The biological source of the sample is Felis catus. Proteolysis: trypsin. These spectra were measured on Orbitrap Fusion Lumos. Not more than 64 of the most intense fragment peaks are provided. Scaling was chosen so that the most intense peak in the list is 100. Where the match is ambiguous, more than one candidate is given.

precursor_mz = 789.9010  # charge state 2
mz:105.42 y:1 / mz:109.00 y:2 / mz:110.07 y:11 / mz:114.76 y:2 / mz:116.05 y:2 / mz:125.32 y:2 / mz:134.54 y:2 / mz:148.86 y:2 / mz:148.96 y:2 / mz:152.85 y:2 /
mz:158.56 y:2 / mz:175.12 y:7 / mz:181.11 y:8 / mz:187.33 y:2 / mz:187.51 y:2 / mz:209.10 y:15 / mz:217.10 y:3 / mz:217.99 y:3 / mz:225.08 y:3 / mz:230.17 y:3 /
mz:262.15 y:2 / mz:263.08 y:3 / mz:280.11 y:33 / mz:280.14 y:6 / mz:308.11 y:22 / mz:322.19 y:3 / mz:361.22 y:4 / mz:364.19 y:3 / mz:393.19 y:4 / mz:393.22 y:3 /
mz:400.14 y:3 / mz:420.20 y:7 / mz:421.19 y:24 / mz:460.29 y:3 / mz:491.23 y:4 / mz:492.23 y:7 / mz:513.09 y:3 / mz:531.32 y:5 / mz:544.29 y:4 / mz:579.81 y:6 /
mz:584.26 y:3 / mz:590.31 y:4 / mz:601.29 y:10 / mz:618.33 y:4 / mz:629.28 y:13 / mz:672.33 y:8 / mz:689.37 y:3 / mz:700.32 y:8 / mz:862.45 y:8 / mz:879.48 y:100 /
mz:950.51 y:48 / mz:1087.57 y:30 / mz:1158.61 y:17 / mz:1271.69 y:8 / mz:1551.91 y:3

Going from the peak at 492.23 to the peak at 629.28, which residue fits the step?
Gap: 137.05 | Match: histidine (H) | Residue mass: 137.06

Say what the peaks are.
y1 +R 175.12, y2 +S 262.15, y3 +V 361.22, y4 +V 460.29, y5 +A 531.32, y8 +PNH 879.48, y9 +A 950.51, y10 +H 1087.57, y10^2 544.29, y11 +A 1158.61, y11^2 579.81, y12 +L 1271.69, b2 +C[+57.0215]F 308.11, b3 +L 421.19, b4 +A 492.23, b5 +H 629.28, b6 +A 700.32, y8-NH3 862.45, a2 280.11, a3 393.19, a5 601.29, a6 672.33, internal AH-CO 181.11, internal AH 209.10, internal AHA 280.14, internal LAH 322.19, internal LAHA 393.22, internal HAPN 420.20, internal PNHAVV 618.33, imm(H) 110.07

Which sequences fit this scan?
C[+57.0215]FLAHAPNHAVVSR
Certainty: very high

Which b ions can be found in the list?
b2, b3, b4, b5 and b6.